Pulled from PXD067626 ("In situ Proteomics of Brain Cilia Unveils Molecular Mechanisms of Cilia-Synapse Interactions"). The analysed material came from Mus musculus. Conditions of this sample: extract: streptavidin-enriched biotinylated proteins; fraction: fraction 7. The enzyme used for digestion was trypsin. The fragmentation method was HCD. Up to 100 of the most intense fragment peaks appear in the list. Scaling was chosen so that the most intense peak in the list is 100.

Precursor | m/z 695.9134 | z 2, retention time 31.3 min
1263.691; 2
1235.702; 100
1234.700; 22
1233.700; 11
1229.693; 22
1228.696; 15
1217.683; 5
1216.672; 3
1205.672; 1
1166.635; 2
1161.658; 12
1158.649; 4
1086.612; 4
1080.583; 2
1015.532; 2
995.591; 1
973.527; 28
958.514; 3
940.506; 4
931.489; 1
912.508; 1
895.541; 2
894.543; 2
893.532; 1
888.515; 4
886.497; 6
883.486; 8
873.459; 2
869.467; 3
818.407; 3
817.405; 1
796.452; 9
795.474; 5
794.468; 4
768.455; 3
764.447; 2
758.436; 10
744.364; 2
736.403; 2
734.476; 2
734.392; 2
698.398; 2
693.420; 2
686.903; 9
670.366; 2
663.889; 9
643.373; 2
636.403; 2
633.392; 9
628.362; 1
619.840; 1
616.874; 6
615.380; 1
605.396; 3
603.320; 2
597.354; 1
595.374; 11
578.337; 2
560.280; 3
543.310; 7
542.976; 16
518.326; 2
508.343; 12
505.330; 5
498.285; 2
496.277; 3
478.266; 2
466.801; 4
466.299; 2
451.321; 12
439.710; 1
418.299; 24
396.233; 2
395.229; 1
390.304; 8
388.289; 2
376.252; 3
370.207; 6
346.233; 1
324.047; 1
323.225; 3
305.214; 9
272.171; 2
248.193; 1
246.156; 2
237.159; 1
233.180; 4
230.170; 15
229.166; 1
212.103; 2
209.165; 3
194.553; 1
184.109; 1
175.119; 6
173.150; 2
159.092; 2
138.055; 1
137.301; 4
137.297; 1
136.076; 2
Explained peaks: immonium Y (136.076); intact tag (305.214); a1 (390.304); b1 (418.299); y1 (451.321); y6-H2O++ (478.266); b2 (505.330); y2 (508.343); y3 (595.374); a3 (605.396); b3-H2O (615.380); b3 (633.392); p-H2O++ (686.903); y4 (758.436); a4 (768.455); b4 (796.452); y5-NH3 (869.467); b5 (883.486); y5 (886.497); a6 (912.508); b6 (940.506); y6 (973.527)
Ranking:
1. [TMTpro]-ISQYSGK[TMTpro] [70%]
2. [TMTpro]-LSQYSGK[TMTpro] [30%]